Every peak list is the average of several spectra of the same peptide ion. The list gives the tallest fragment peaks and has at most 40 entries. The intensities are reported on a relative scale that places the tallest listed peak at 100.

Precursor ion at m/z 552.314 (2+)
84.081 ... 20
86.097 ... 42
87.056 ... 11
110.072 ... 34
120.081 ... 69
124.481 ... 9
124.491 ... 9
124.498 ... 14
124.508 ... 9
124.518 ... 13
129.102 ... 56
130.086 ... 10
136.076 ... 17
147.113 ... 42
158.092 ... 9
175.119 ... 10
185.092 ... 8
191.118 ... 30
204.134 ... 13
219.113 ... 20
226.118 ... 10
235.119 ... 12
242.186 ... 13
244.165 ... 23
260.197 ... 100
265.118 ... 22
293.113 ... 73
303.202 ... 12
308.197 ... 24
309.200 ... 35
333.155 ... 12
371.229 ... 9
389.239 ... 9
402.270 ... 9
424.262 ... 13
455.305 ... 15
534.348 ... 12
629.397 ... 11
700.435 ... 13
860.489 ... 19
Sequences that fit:
1) FANAAAGVVVGK | 0.99
Mods: none; Molecular formula: C50H82N14O14; Explained intensity: 37%; Backbone bonds with an ion: 8 of 11; From protein: Bifunctional protein HldE (hldE, P76658); Species: Escherichia coli; Order taken from the database: F1-A2, A6-V8
Peaks accounted for: 120.081 = imm. F; 129.102 = y1-18; 147.113 = y1; 191.118 = a2; 84.081 = imm. K-17; 219.113 = b2; 204.134 = y2; 700.435 = y8; 303.202 = y3; 333.155 = b3; 629.397 = y7; 87.056 = imm. N; 130.086 = y1-17; 402.270 = y4

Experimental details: The sample originates from Escherichia coli. How were the ions fragmented? By HCD.